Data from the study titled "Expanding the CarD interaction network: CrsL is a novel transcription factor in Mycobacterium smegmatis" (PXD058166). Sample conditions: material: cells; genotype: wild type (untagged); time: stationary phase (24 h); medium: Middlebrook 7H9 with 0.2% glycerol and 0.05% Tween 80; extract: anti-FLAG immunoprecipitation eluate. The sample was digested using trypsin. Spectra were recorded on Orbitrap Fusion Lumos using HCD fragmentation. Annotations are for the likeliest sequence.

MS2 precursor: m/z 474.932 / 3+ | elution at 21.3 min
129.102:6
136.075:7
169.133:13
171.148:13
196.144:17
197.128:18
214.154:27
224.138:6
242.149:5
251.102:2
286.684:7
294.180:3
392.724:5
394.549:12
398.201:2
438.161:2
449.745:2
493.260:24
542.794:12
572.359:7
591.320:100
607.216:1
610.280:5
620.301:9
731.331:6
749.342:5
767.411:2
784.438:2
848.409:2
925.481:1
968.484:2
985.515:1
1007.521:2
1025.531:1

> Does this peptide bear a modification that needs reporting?
Modifications to report: none.

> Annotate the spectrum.
572.359 (y5); 286.684 (y5++); 784.438 (y7); 392.724 (y7++); 449.745 (y8++); 985.515 (y9); 493.260 (y9++); 542.794 (y10++); 591.320 (y11++); 394.549 (y11+++); 242.149 (b2); 767.411 (y7-NH3); 968.484 (y9-NH3); 224.138 (b2-H2O); 214.154 (a2); 169.133 (internal PV-CO); 197.128 (internal PV); 398.201 (internal PVSN); 610.280 (internal PVSNPD)

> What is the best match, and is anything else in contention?
QIPVSNPDLAGRR, confident